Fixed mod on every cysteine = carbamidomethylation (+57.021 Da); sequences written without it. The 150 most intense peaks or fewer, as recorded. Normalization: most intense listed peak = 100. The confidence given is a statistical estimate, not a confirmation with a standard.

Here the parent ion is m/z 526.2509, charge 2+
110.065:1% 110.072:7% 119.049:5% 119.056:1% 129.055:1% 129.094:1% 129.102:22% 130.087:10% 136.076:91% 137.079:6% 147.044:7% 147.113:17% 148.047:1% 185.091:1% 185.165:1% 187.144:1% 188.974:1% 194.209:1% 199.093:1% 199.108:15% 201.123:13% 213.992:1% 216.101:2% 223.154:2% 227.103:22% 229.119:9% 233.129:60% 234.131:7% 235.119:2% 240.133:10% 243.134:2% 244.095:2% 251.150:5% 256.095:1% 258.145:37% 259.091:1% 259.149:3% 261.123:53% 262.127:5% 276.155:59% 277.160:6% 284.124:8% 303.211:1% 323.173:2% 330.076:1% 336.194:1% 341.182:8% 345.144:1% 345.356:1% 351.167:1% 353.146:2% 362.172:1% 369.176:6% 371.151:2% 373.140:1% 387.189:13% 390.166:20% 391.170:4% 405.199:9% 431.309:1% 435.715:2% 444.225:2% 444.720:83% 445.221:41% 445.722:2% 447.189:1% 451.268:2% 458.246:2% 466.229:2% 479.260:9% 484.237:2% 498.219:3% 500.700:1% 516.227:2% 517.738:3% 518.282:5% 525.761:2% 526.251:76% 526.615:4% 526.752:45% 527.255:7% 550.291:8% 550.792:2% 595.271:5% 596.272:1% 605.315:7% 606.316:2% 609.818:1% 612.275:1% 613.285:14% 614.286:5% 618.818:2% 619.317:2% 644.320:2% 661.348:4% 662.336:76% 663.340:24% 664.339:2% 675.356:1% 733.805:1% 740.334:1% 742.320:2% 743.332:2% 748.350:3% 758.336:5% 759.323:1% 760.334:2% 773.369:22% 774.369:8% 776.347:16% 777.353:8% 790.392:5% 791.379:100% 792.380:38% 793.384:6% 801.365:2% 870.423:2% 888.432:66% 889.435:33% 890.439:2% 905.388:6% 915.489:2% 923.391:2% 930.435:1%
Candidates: {"YPEGSLQ(deam)EK": "almost certain"}
Modifications: deamidation on Q7
Molecular formula: C46H70N10O18
Theoretical neutral mass: 1050.4870 Da
Backbone bonds with an ion: 8 of 8
Protein: Protein 4.2 (EPB42, P16452)
Ions assigned:
y1-H2O	129.10
y1-NH3	130.09
imm. Y	136.08
imm. Y 13C	137.08
y1	147.11
internal PE-CO	199.11
internal SL	201.12
internal PE	227.10
a2	233.13
a2 13C	234.13
internal LQ(deam)	243.13
y2-H2O	258.15
internal Q(deam)E	259.09
y2-H2O 13C	259.15
b2	261.12
b2 13C	262.13
y2	276.16
y2 13C	277.16
internal PEG	284.12
a3	362.17
y3-H2O	387.19
b3	390.17
b3 13C	391.17
y3	405.20
y8-H2O^2	435.72
y8^2	444.72
y8^2 13C	445.22
y8^2 13C2	445.72
b4	447.19
internal PEGSL	484.24
p-NH3^2	517.74
y4	518.28
p^2	526.25
p^2 13C	526.75
p^2 13C2	527.26
y5	605.32
y5 13C	606.32
internal PEGSLQ(deam)	613.29
internal PEGSLQ(deam) 13C	614.29
y6-H2O	644.32
y6	662.34
y6 13C	663.34
y6 13C2	664.34
a7	748.35
b7-H2O	758.34
b7-NH3	759.32
y7-H2O	773.37
y7-H2O 13C	774.37
b7	776.35
b7 13C	777.35
y7	791.38
y7 13C	792.38
y7 13C2	793.38
y8-H2O	870.42
y8	888.43
y8 13C	889.44
y8 13C2	890.44
b8	905.39

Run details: Source organism: Homo sapiens. Digestion enzyme: trypsin. The data were collected using HCD fragmentation.